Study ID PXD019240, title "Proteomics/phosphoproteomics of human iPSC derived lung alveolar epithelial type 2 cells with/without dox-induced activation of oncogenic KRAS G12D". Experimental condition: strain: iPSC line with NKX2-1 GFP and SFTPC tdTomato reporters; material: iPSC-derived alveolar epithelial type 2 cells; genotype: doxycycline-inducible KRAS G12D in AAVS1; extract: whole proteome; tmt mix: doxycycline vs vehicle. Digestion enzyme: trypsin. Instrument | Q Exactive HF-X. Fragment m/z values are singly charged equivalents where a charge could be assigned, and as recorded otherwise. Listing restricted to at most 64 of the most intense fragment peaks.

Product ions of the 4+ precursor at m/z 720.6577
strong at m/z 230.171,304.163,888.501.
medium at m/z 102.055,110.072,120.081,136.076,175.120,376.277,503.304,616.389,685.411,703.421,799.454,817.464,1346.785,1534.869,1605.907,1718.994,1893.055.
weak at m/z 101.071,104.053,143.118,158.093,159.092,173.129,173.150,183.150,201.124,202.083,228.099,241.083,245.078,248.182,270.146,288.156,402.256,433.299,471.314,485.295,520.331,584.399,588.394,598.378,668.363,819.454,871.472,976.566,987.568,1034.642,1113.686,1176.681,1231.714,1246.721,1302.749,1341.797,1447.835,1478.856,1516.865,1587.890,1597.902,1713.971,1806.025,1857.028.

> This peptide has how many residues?
Its length is 24 residues.

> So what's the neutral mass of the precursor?
2878.602 Da, which is the difference m/z − 1.00728 multiplied by 4.

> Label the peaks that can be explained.
imm. E = 102.06, y1-NH3 = 158.09, LS-CO internal = 173.13, y1 = 175.12, LS internal = 201.12, SN internal = 202.08, intact tag = 230.17, DE internal = 245.08, SSL-H2O internal = 270.15, SSL internal = 288.16, y2 = 304.16, b2 = 402.26, b3-H2O = 485.30, b3 = 503.30, a4 = 588.39, b4-H2O = 598.38, b4 = 616.39, b5-H2O = 685.41, b5 = 703.42, b6-H2O = 799.45, b6 = 817.46, b7-NH3 = 871.47, b7 = 888.50, y6 = 976.57, b8 = 987.57, y8 = 1176.68, y10 = 1346.79, y11 = 1447.84, y12-H2O = 1516.87, y12 = 1534.87, y13-H2O = 1587.89, y13 = 1605.91, y14 = 1718.99, y15 = 1806.03, y16 = 1893.06

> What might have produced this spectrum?
(tmt)-ATTLSNAVSSLASTGLSLTK(tmt)VDER [99%]